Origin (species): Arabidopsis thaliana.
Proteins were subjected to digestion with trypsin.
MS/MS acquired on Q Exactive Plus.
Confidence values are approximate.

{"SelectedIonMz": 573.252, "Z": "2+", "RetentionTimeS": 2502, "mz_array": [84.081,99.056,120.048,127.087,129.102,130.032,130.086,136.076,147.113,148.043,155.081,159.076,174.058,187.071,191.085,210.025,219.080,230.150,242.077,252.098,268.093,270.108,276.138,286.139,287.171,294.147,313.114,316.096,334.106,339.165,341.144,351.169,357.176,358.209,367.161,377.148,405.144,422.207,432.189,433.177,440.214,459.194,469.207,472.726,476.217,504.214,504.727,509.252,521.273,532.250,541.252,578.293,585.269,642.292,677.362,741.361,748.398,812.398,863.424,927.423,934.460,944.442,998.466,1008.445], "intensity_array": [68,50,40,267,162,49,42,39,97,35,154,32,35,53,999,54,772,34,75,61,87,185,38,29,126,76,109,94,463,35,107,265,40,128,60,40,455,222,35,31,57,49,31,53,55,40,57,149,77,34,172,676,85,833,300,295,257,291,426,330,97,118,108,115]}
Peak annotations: 147.113 [y1 +K], 294.147 [y2 +M(+15.99)], 351.169 [y3 +G], 422.207 [y4 +A], 585.269 [y5 +Y], 642.292 [y6 +G], 741.361 [y7 +V], 812.398 [y8 +A], 927.423 [y9 +D], 998.466 [y10 +A], 219.080 [b2 +M(+15.99)A], 334.106 [b3 +D], 405.144 [b4 +A], 504.214 [b5 +V], 129.102 [y1-18], 130.086 [y1-17], 230.150 [y2-64], 276.138 [y2-18], 287.171 [y3-64], 358.209 [y4-64], 521.273 [y5-64], 578.293 [y6-64], 677.362 [y7-64], 748.398 [y8-64], 863.424 [y9-64], 934.460 [y10-64], 155.081 [b2-64], 270.108 [b3-64], 316.096 [b3-18], 341.144 [b4-64], 440.214 [b5-64], 120.048 [a1], 191.085 [a2], 377.148 [a4], 476.217 [a5], 541.252 [p-64^2+], 159.076 [internal-AD-28], 187.071 [internal-AD], 286.139 [internal-DAV], 357.176 [internal-ADAV], 84.081 [K-17 immonium], 136.076 [Y immonium]
Best candidate: M(+15.99)ADAVGYAGM(+15.99)K
Match confidence: 0.99
Could also be: -
Molecular formula: C47H76N12O17S2
Calculated monoisotopic mass: 1144.4893 Da
Protein match: Oleosin 20.3 kDa (OL2, Q42431)
Location: 147-157
Species: Arabidopsis thaliana
Residues whose order the peaks leave open: none